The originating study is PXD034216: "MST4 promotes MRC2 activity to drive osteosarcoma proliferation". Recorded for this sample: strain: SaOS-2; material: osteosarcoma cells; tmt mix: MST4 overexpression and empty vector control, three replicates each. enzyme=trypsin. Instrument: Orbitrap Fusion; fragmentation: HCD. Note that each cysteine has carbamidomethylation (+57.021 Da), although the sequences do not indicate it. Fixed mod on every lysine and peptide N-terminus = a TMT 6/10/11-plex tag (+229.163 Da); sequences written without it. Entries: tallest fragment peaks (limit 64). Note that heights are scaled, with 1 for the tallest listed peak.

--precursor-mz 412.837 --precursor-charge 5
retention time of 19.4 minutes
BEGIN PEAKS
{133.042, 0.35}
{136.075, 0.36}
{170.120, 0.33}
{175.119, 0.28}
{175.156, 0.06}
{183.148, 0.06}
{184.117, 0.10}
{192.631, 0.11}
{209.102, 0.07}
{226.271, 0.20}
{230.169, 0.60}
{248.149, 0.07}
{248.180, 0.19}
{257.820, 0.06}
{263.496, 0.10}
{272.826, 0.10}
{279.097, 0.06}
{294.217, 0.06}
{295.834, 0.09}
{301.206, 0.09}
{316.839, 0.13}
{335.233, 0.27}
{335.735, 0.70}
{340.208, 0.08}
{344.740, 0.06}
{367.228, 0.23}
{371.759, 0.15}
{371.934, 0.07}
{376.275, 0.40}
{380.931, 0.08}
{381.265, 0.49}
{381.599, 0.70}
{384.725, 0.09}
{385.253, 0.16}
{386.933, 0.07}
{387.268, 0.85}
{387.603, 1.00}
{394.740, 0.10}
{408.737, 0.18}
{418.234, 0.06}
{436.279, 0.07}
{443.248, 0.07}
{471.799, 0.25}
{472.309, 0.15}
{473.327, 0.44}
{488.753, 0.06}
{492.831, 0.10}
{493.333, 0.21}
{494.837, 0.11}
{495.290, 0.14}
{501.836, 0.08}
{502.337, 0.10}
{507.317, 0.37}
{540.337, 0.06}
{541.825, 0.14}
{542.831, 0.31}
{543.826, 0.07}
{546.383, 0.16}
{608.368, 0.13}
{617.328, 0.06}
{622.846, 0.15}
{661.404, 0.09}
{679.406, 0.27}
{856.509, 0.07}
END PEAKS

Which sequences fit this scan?
HQLAHCAAAEKPLR
Estimated probability: 99%

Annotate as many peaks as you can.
{"133.042": "imm. C(cam)", "175.119": "y1", "184.117": "b1²⁺", "230.169": "tag ion", "248.149": "b2²⁺", "272.826": "b5³⁺", "340.208": "b4²⁺", "367.228": "b1", "371.759": "y4²⁺", "385.253": "y3", "408.737": "b5²⁺", "436.279": "y5²⁺", "471.799": "y6²⁺", "488.753": "b6²⁺", "495.290": "b2", "507.317": "y7²⁺", "542.831": "y8²⁺", "608.368": "b3", "622.846": "y9²⁺", "661.404": "b4-H2O", "679.406": "b4"}

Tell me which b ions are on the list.
b1, b2, b3, b4, b5 and b6.

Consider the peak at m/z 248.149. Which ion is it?
m/z 248.149 represents b2²⁺, namely the first 2 residues (HQ), charge 2+.